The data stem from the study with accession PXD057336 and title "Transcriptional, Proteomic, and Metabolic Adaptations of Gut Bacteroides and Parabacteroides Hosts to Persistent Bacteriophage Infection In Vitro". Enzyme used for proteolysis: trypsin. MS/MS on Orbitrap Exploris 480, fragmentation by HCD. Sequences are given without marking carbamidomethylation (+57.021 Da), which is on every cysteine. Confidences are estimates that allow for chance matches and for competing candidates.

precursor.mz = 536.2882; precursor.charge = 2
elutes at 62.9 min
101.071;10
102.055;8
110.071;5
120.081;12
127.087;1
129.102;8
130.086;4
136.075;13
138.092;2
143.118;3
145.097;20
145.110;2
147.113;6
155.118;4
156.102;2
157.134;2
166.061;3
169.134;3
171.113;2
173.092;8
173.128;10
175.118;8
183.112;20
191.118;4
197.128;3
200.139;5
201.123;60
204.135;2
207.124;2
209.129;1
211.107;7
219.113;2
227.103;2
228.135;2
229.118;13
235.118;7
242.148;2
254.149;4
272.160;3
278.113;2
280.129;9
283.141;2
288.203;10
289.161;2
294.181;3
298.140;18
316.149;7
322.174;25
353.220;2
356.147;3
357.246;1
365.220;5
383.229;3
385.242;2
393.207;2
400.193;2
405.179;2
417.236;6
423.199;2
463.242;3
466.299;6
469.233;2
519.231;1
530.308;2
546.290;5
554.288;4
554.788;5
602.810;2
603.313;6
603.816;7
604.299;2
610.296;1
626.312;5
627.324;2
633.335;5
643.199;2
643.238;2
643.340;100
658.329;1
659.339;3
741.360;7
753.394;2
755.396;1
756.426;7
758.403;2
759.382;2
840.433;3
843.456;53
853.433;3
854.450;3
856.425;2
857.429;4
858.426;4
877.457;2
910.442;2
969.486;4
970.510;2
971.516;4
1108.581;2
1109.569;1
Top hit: EVSLPEELR
P(correct): 0.99
Modified residues: none; Error: +1.0 ppm; Explained intensity: 50%; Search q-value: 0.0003; Protein match: Aspartate carbamoyltransferase regulatory chain (pyrI, A0A139LID5); Location: 97-105; Measured neutral mass: 1070.562 Da; Order taken from the database: E1-V2
Explained peaks: a1 at 102.055, y1 at 175.118, a2 at 201.123, b2-H2O at 211.107, internal-PE at 227.103, b2 at 229.118, y2 at 288.203, b3-H2O at 298.140, b3 at 316.149, y5++ at 322.174, internal-PEE at 356.147, y4 at 546.290, y5-NH3 at 626.312, y5 at 643.340, y6 at 756.426, y7 at 843.456